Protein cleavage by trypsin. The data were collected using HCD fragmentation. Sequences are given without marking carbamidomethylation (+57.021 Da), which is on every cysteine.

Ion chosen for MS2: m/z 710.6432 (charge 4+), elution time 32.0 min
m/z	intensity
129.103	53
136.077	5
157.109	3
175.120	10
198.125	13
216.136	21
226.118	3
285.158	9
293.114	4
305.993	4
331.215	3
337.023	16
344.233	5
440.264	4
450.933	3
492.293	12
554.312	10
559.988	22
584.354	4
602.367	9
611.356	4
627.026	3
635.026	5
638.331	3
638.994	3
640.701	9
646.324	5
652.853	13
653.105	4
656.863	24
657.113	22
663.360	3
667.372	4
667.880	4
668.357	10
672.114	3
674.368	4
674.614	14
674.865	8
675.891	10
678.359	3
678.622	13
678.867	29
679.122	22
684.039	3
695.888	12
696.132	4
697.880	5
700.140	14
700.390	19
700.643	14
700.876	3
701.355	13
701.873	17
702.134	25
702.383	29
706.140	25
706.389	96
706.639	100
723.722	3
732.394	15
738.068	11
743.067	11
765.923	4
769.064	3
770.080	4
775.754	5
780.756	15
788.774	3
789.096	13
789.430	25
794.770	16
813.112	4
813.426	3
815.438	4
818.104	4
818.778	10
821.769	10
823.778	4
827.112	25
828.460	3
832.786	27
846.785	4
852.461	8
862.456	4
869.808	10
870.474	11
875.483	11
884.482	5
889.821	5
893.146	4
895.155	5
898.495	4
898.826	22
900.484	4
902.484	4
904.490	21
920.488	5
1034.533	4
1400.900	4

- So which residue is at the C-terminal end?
  R, that is, arginine.

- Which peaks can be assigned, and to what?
  175.120 → y1
331.215 → y3
602.367 → y6
492.293 → y10 2+
675.891 → y13 2+
450.933 → y13 3+
559.988 → y16 3+
640.701 → y18 3+
738.068 → y20 3+
775.754 → y21 3+
794.770 → y22 3+
832.786 → y23 3+
875.483 → y24 3+
656.863 → y24 4+
904.490 → y25 3+
678.622 → y25 4+
216.136 → b2
344.233 → b3
920.488 → b8
157.109 → y1-H2O
584.354 → y6-H2O
198.125 → b2-H2O
440.264 → b4-H2O
611.356 → b6-NH3
902.484 → b8-H2O
706.140 → p-H2O 4+
706.389 → p-NH3 4+
226.118 → internal PAG
285.158 → internal NGL
136.077 → Imm-Y
657.113 → y24 4+ isotope
678.867 → y25 4+ isotope
679.122 → y25 4+ 2nd isotope
706.639 → p-NH3 4+ isotope

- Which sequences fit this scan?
  KSKNGLYEIENGRPRNPAGRTGLVGR - near certain